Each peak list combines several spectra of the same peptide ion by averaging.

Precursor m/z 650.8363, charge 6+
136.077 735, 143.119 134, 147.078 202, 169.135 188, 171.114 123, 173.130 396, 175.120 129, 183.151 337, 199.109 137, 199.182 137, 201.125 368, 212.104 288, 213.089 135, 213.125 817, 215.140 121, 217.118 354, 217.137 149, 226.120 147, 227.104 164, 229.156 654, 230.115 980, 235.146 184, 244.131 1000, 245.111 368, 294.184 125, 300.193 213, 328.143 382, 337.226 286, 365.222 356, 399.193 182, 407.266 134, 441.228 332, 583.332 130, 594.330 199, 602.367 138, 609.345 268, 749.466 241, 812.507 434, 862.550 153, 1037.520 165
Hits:
  FAGDLFHTRPLEEEADTSNYALIPTAEVPLTNLVR [60%]
Explained peaks:
immonium Y 136.077
y7 812.507
y5 602.367
y1 175.120

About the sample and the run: Origin (species): Escherichia coli. The technique used to fragment the peptides was HCD.